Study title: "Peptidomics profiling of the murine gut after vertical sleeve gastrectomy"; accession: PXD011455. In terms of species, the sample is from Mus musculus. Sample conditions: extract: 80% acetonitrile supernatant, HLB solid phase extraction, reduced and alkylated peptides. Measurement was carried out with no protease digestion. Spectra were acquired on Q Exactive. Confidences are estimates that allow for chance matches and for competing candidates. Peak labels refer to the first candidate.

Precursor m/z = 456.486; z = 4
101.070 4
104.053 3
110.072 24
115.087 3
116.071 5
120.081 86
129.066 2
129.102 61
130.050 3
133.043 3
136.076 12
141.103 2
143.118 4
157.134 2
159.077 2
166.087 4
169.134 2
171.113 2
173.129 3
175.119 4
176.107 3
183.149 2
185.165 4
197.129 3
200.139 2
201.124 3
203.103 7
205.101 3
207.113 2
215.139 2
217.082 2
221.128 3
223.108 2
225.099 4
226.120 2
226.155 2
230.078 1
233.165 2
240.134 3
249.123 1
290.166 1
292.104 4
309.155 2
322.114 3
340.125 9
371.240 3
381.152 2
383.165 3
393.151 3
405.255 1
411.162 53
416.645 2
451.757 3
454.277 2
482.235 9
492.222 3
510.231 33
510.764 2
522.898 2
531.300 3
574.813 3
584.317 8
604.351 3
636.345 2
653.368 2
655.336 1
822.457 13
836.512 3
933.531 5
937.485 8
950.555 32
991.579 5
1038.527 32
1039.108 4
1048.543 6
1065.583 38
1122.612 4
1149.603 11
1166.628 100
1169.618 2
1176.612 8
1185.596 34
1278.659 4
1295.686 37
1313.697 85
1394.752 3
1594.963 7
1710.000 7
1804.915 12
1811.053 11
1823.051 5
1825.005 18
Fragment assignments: 836.51: y6, 950.56: y7 +N, 1065.58: y8 +D, 1166.63: y9 +T, 1313.70: y10 +F, 225.10: b2 +HS, 340.13: b3 +D, 411.16: b4 +A, 510.23: b5 +V, 129.10: y1-H2O, 200.14: y3-NH3^2+, 933.53: y7-NH3, 1149.60: y9-NH3, 574.81: y9-H2O^2+, 1295.69: y10-H2O, 1394.75: y11-H2O, 322.11: b3-H2O, 393.15: b4-H2O, 492.22: b5-H2O, 383.17: a4, 482.24: a5, 143.12: int AV-CO, 171.11: int AV, 217.08: int TD, 221.13: int FT-CO, 230.08: int DN, 249.12: int FT, 371.24: int TRL, 110.07: imm. H, 120.08: imm. F, 136.08: imm. Y
Best match: HSDAVFTDNYTRLRK
Reliability: 99%
PTMs: none
Monoisotopic mass: 1821.9122 Da
Explained intensity: 68%
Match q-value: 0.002
Protein match: VIP peptides (Vip, P32648)
Residues: 125-139
Taxon: Mus musculus
Observed mass: 1821.915 Da